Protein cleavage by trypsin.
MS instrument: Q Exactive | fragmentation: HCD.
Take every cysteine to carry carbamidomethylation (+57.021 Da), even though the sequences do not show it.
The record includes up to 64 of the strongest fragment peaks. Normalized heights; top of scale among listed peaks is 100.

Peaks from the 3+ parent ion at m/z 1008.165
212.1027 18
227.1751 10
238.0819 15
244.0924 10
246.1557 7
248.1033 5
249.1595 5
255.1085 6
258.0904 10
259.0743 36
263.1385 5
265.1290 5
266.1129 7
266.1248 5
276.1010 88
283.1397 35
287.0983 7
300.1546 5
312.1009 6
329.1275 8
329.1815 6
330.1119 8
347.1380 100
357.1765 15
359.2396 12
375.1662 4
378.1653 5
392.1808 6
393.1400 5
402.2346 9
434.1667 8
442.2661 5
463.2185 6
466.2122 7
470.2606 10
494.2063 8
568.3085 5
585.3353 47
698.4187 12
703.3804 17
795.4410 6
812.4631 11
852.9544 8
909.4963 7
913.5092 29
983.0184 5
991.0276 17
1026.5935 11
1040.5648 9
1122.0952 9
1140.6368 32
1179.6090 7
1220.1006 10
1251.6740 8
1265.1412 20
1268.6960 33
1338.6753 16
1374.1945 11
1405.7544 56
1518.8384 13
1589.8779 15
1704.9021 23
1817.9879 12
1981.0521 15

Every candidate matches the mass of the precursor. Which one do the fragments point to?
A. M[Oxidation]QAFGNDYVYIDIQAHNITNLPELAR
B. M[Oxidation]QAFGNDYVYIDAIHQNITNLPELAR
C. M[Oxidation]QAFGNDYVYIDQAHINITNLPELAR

(B)

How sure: confident, 99%
Peak annotations: 347.1380 b3, 276.1010 b2, 1405.7544 y12, 585.3353 y5, 259.0743 b2-NH3, 283.1397 b3-CH4SO, 1268.6960 y11, 1140.6368 y10, 913.5092 y8, 1704.9021 y15, 1265.1412 y22^2, 212.1027 b2-CH4SO, 991.0276 y17^2, 703.3804 y12^2, 1338.6753 y23^2, 1589.8779 y14, 1981.0521 y17, 1518.8384 y13, 698.4187 y6, 359.2396 y3, 1817.9879 y16, 1026.5935 y9, 812.4631 y7, 1374.1945 y24^2, 258.0904 b2-H2O, 1122.0952 y19^2, 1040.5648 y18^2, 494.2063 b4, 1251.6740 y11-NH3, 329.1275 b3-H2O, 852.9544 y15^2, 330.1119 b3-NH3, 434.1667 int(FGND), 287.0983 int(GND), 466.2122 a4, 1179.6090 y20^2, 246.1557 y2, 909.4963 y16^2, 795.4410 y14^2, 392.1808 int(YID), 329.1815 int(NIT), 463.2185 int(YIDA), 568.3085 y5-NH3, 378.1653 int(DYV), 263.1385 int(YV), 300.1546 int(IDA), 248.1033 a2, 442.2661 int(ITNL), 266.1248 int(HQ), 393.1400 int(NDY)